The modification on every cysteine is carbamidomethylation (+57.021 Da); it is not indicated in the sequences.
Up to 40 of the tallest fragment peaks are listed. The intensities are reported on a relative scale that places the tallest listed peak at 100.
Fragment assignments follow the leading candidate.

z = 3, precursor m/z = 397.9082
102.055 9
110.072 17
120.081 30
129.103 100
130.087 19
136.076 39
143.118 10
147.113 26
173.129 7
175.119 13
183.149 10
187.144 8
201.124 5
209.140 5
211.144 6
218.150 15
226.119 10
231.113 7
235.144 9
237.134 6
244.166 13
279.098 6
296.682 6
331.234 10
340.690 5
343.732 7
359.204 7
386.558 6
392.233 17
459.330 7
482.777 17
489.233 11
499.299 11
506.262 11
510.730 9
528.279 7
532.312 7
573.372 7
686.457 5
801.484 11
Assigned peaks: 147.113 is y1; 218.150 is y2; 331.234 is y3; 459.330 is y4; 573.372 is y5; 686.457 is y6; 343.732 is y6²⁺; 801.484 is y7; 482.777 is y8²⁺; 532.312 is y9²⁺; 506.262 is b4; 129.103 is y1-H2O; 130.087 is y1-NH3; 201.124 is y2-NH3; 211.144 is b2-NH3; 489.233 is b4-NH3; 392.233 is prec-NH3³⁺; 279.098 is int. YD; 136.076 is imm(Y)
Possible sequences: {"KVYDLNKIAK": 0.99}
Molecular formula: C55H94N14O15
Theoretical neutral mass: 1190.7023 Da
Precursor error: +0.4 ppm
Bonds covered: 9 of 9
Source protein: Ester hydrolase C11orf54 (C11orf54, Q9H0W9)
Position in protein: 76-85
Species: Homo sapiens
Measured neutral mass: 1190.703 Da
Residues whose order the peaks leave open: none

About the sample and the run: Organism(s): Homo sapiens. The sample: strain: K562; material: cytoplasmic fraction; extract: total protein; method: nanoLC-MS/MS Q Exactive Plus, data-dependent. Proteins were digested with trypsin. Method used for fragmentation: HCD.